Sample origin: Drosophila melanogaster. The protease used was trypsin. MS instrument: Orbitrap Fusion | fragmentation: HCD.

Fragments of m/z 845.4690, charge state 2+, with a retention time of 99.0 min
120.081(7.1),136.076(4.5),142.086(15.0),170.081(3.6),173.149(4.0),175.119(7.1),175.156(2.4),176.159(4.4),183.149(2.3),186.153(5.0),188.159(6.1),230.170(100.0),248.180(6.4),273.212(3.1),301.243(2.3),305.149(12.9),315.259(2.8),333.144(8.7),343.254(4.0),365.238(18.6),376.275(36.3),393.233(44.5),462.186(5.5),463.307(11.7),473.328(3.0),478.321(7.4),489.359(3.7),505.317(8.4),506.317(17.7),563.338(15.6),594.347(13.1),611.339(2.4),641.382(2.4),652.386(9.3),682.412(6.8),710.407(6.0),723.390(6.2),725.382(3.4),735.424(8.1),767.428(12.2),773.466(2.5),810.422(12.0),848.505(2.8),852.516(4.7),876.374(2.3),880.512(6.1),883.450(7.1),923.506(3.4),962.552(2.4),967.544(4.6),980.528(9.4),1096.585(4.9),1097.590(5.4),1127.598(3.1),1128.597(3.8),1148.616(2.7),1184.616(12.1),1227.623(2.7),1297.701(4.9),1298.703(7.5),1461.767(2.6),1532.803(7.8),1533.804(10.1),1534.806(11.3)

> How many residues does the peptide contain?
Residue count: 11.

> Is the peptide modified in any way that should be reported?
Yes, this peptide carries a TMT 6/10/11-plex tag on the N-terminus and a TMT 6/10/11-plex tag on K11.

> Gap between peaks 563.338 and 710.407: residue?
They sit 147.069 apart, and that matches phenylalanine (F) (residue mass 147.068).

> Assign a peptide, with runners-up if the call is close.
1. [TMT6plex]-YIGFGLSEMSK[TMT6plex] (confidence 99%)

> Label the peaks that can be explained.
120.081  imm(F)
136.076  imm(Y)
230.170  tag ion
365.238  a1
376.275  y1
393.233  b1
463.307  y2
478.321  a2
506.317  b2
563.338  b3
594.347  y3
682.412  a4
710.407  b4
723.390  y4
767.428  b5
810.422  y5
852.516  a6
880.512  b6
923.506  y6
967.544  b7
980.528  y7
1096.585  b8
1097.590  b8 isotope
1127.598  y8
1128.597  y8 isotope
1184.616  y9
1227.623  b9
1297.701  y10
1298.703  y10 isotope

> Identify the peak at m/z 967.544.
It is b7 at m/z 967.544: the first 7 residues (YIGFGLS), charge 1+.

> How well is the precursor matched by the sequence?
The m/z should be 845.4679 in theory, so the error is +1.3 ppm.